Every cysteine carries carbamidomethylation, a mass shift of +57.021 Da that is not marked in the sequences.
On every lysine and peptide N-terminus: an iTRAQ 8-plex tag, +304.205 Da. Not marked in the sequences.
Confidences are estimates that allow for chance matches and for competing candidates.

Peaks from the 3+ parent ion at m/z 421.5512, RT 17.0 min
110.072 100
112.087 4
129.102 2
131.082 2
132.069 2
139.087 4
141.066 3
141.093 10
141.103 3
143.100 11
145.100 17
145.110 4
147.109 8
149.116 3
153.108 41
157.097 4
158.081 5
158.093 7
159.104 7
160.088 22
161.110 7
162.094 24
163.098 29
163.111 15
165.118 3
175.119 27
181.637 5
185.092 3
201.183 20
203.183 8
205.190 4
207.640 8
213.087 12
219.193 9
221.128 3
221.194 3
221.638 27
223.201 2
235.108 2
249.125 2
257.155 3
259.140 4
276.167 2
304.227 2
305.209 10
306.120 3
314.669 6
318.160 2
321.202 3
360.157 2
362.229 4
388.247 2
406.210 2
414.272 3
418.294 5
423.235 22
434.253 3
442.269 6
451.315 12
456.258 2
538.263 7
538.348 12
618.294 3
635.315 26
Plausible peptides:
1. HADPDFTR, probability 99%
PTMs: only the fixed ones
Molecular formula: C48[13C]7H83N16[15N]O17
Calculated monoisotopic mass: 1261.6358 Da
Mass error: -3.2 ppm
Share of listed intensity explained: 44%
Source protein: Inter-alpha-trypsin inhibitor heavy chain H2 (ITIH2, P19823)
Location: 574-581
Organism: Homo sapiens
Neutral mass: 1261.632 Da
Order not shown by the fragments: none
Identified fragments:
110.072 100 imm H
112.087 4 imm R-NH3
129.102 2 unknown
131.082 2 unknown
132.069 2 unknown
139.087 4 unknown
141.066 3 unknown
141.093 10 unknown
141.103 3 unknown
143.100 11 unknown
145.100 17 unknown
145.110 4 unknown
147.109 8 unknown
149.116 3 unknown
153.108 41 unknown
157.097 4 unknown
158.081 5 unknown
158.093 7 y1-NH3
159.104 7 unknown
160.088 22 unknown
161.110 7 unknown
162.094 24 unknown
163.098 29 unknown
163.111 15 unknown
165.118 3 unknown
175.119 27 y1
181.637 5 unknown
185.092 3 internal DP-CO
201.183 20 unknown
203.183 8 unknown
205.190 4 unknown
207.640 8 unknown
213.087 12 internal DP
219.193 9 unknown
221.128 3 internal FT-CO
221.194 3 unknown
221.638 27 b1 2+
223.201 2 unknown
235.108 2 unknown
249.125 2 internal FT
257.155 3 b2 2+
259.140 4 y2-NH3
276.167 2 y2
304.227 2 unknown
305.209 10 unknown
306.120 3 unknown
314.669 6 b3 2+
318.160 2 y5 2+
321.202 3 unknown
360.157 2 internal PDF
362.229 4 unknown
388.247 2 unknown
406.210 2 y3-NH3
414.272 3 a1
418.294 5 unknown
423.235 22 y3
434.253 3 unknown
442.269 6 b1
451.315 12 unknown
456.258 2 unknown
538.263 7 y4
538.348 12 unknown
618.294 3 y5-NH3
635.315 26 y5

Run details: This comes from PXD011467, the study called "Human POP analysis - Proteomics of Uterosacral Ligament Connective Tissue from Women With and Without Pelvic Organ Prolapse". Taxonomy: Homo sapiens. Sample details: material: uterosacral ligament connective tissue. The protease used was trypsin. Acquisition was done on Q Exactive.